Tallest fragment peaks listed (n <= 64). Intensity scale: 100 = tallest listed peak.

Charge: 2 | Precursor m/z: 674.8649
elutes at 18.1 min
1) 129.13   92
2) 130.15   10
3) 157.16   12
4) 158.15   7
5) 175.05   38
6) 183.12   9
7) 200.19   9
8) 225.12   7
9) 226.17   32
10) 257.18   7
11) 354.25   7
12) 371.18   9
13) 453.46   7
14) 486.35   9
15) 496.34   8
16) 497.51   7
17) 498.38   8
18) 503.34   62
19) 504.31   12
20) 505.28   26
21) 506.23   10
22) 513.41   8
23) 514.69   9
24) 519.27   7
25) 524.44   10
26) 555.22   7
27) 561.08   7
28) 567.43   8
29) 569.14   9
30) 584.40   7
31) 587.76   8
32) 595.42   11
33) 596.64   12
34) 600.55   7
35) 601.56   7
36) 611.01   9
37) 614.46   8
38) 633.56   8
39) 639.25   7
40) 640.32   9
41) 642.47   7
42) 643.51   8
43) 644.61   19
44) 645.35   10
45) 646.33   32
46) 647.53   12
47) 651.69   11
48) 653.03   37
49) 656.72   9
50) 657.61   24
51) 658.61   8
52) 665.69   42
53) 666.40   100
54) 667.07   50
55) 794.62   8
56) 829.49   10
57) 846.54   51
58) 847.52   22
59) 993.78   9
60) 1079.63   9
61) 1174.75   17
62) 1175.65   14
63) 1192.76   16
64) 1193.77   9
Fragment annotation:
175.05	y1
503.34	y4
1079.63	y10
1192.76	y11
371.18	b3
644.61	b6
846.54	b8
1174.75	b11
157.16	y1-H2O
486.35	y4-NH3
600.55	y5-H2O
601.56	y5-NH3
354.25	b3-NH3
829.49	b8-NH3
129.13	a1
665.69	precursor-H2O++
504.31	y4 13C
847.52	b8 13C
1175.65	b11 13C
1193.77	y11 13C
First choice: RITTATSDKAER - 0.99
Chemical formula: C54H97N19O21
Calculated monoisotopic mass: 1347.7106 Da
Mass error: +3.4 ppm
Explained intensity: 43%
Cleavages seen: 6 of 11
Source protein: Phytoene synthase (Tb11.01.1660, Q383T9)
Location: 196-207
Precursor neutral mass: 1347.715 Da
Residues whose order the peaks leave open: T4-T6, S7-D8, K9-E11

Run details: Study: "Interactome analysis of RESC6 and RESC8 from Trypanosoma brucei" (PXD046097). In terms of species, the sample is from Trypanosoma brucei. Sample details: strain: procyclic form 29-13; material: mitochondrial extract; extract: streptavidin pulldown of biotinylated proteins; genotype: RESC8-TurboID, RESC14 RNAi. The protease here was trypsin. Acquisition: HCD on Orbitrap Fusion Lumos. Fragments were measured at unit resolution, so match them within 0.5 m/z.